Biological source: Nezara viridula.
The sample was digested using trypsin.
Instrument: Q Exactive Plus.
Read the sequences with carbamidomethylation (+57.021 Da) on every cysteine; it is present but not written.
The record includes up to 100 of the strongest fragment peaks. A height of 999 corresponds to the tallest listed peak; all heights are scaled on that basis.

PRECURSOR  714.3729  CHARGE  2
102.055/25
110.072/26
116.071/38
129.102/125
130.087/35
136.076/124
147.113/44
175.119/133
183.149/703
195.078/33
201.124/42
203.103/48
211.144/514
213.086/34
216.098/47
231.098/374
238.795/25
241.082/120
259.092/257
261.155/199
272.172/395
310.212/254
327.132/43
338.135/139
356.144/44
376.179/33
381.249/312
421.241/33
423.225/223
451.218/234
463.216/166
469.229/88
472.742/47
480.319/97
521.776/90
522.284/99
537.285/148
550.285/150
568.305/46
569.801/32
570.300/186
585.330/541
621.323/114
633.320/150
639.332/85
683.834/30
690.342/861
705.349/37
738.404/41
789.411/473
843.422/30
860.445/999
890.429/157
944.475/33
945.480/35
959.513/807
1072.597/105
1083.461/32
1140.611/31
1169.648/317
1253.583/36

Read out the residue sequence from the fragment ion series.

For the precursor at m/z 714.3729 in charge state 2+, the neutral mass is 1426.731 Da.

y series | from C-terminus | start H2O + H+ (19.018):
y1 147.113: +128.095 = K
y2 261.155: +114.042 = N
y3 376.179: +115.024 = D
y4 463.216: +87.037 = S
y6 633.320: +170.104 = maybe A + V, or G + L/I; order not shown
y7 690.342: +57.022 = G
y8 789.411: +99.069 = V
y9 860.445: +71.034 = A
y10 959.513: +99.068 = V
y11 1072.597: +113.084 = L/I
y12 1169.648: +97.051 = P
Taking the last y ion from MH+ leaves 258.09 = tentatively E + E

b series, read from the N-terminus, beginning at a proton (1.007):
b2 259.092: +258.085 = tentatively E + E
b3 356.144: +97.052 = P
b4 469.229: +113.085 = L/I
b6 639.332: +170.103 = maybe A + V, or G + L/I; order not shown
b7 738.404: +99.072 = V

That gives <258.085>PLVAVG<170.104>SDNK; these steps do not settle the rest. I and L are not distinguished.

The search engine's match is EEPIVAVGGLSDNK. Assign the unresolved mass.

EE weighs 258.085, for the gap of 258.085.
GL weighs 170.106, for the gap of 170.104.
Total: 1426.730 Da calculated, 1426.731 Da from the precursor.

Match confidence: 99%
Annotated peaks: 860.445: y9; 690.342: y7; 959.513: y10; 183.149: internal PI-CO; 585.330: y12++; 211.144: internal PI; 789.411: y8; 231.098: a2; 1169.648: y12; 381.249: internal PIVA; 259.092: b2; 310.212: internal PIV; 451.218: b4-H2O; 261.155: y2; 463.216: y4; 633.320: y6; 550.285: b5-H2O; 338.135: b3-H2O; 129.102: y1-H2O; 241.082: b2-H2O; 621.323: b6-H2O; 1072.597: y11; 480.319: internal PIVAV; 469.229: b4; 639.332: b6; 356.144: b3; 147.113: y1; 201.124: internal LS; 738.404: b7; 130.087: y1-NH3; 376.179: y3; 843.422: y9-NH3; 102.055: a1